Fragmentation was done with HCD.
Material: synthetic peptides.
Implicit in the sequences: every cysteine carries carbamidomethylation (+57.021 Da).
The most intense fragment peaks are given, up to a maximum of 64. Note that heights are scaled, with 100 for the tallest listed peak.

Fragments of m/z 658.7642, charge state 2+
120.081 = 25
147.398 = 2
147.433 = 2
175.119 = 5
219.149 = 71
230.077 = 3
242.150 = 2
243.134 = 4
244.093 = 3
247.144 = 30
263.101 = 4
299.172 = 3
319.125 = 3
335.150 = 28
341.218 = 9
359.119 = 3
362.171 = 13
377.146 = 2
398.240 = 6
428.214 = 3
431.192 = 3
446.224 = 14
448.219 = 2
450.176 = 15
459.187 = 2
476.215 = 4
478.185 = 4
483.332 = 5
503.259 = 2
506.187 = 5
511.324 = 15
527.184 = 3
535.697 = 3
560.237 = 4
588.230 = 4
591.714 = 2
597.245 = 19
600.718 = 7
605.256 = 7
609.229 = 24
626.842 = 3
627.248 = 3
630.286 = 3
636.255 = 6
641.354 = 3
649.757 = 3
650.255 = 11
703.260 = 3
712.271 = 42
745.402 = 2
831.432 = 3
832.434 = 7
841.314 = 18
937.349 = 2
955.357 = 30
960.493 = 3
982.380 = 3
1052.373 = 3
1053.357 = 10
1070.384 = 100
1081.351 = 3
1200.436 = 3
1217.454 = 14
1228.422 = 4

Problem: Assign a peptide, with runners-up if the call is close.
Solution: VFDNEDFDCR 0.99

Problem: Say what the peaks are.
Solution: imm. F at 120.081; y1 at 175.119; a2 at 219.149; DN internal at 230.077; NE internal at 244.093; b2 at 247.144; FD internal at 263.101; y2 at 335.150; DNE internal at 359.119; b3 at 362.171; FDN internal at 377.146; a4 at 448.219; y3 at 450.176; b4-NH3 at 459.187; b4 at 476.215; y7++ at 478.185; FDNE internal at 506.187; y8-NH3++ at 527.184; y8++ at 535.697; b5-NH3 at 588.230; y4 at 597.245; y9-NH3++ at 600.718; b5 at 605.256; y9++ at 609.229; p-H2O++ at 649.757; p-NH3++ at 650.255; b6-NH3 at 703.260; y5 at 712.271; y6 at 841.314; y7-H2O at 937.349; y7 at 955.357; b8 at 982.380; y8-H2O at 1052.373; y8-NH3 at 1053.357; y8 at 1070.384; y9-NH3 at 1200.436; y9 at 1217.454